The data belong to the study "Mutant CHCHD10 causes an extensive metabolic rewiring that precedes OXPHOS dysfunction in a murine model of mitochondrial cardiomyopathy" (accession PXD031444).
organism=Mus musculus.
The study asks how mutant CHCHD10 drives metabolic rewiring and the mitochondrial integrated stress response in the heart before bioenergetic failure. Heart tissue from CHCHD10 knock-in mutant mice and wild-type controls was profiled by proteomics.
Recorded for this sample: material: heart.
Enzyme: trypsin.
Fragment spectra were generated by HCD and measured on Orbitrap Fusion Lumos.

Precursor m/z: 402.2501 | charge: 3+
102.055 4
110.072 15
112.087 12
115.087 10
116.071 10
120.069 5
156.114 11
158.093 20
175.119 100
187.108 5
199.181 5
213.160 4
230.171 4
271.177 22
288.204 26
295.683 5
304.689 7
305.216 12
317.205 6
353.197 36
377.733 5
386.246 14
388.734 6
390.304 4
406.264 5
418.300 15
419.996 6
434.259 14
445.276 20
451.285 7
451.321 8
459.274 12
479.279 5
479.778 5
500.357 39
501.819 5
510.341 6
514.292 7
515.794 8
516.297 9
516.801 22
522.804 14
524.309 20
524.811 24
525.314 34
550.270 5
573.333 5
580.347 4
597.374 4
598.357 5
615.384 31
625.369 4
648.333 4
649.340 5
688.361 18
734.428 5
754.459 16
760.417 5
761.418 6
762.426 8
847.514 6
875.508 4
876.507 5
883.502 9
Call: (tmtpro)-ERDVILR
Assignment confidence: very likely, 95%
Other contenders: nothing close
Formula: C46[13C]7H94N14[15N]2O15
Calculated monoisotopic mass: 1203.7260 Da
Error: +2.0 ppm
Matched intensity: 52%
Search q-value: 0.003
Protein's organism: Mus musculus
Fragment annotation: immonium E 102.055, immonium R-NH3 112.087, y1-NH3+ 158.093, y1+ 175.119, int VI 213.160, y2-NH3+ 271.177, y2+ 288.204, b2++ 295.683, cleaved tag 305.216, b3++ 353.197, y6-NH3++ 377.733, y6++ 386.246, a1+ 406.264, b1+ 434.259, b5++ 459.274, y4+ 500.357, b2-NH3+ 573.333, y5-H2O+ 597.374, y5-NH3+ 598.357, y5+ 615.384, b3-NH3+ 688.361, y6-NH3+ 754.459